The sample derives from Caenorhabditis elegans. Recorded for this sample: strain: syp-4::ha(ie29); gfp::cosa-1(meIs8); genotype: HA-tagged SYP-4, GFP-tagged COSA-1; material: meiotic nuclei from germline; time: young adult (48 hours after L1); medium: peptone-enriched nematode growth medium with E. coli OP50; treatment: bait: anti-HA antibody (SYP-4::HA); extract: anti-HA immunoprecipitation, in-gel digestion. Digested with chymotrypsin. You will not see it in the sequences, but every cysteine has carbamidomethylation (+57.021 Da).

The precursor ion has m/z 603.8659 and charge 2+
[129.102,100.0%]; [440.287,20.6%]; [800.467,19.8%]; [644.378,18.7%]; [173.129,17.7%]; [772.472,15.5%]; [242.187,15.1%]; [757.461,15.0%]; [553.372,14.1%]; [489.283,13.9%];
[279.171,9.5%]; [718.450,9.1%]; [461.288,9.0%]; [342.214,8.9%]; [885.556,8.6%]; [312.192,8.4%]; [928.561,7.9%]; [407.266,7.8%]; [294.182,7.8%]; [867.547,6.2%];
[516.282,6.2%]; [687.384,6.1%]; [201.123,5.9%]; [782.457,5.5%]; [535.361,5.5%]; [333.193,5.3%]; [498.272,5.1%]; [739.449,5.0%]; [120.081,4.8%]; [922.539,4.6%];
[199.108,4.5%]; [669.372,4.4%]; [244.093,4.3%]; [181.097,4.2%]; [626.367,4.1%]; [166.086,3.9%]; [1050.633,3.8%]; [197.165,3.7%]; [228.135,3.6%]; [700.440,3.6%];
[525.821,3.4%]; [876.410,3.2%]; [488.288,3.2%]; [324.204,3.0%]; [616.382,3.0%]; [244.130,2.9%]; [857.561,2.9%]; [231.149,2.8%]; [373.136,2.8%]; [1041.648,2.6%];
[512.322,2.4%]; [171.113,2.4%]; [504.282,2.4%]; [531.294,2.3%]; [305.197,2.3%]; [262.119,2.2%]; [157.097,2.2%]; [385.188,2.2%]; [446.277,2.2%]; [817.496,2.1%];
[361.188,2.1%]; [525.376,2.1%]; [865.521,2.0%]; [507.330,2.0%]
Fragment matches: y1 at 166.086; y2 at 279.171; y3 at 407.266; y6 at 718.450; y7 at 865.521; y8 at 922.539; y9 at 1050.633; y9++ at 525.821; b2 at 157.097; b4 at 342.214; b5 at 489.283; b7 at 687.384; b8 at 800.467; b9 at 928.561; b10 at 1041.648; y6-H2O at 700.440; b4-H2O at 324.204; b7-H2O at 669.372; b8-H2O at 782.457; b10-H2O++ at 512.322; a2 at 129.102; a5 at 461.288; a8 at 772.472; PT-CO internal at 171.113; PT-H2O internal at 181.097; PT internal at 199.108; LK internal at 242.187; PTL-H2O internal at 294.182; PTL internal at 312.192; KGF internal at 333.193; PTLK internal at 440.287; PTLKI internal at 553.372; imm(F) at 120.081
Best hit: GVKGFPTLKIF, near certain
PTMs: none
Molecular formula: C60H95N13O13
Explained intensity: 69%
Neutral mass: 1205.717 Da
Order not fixed by the main ion series: G1-V2, P6-T7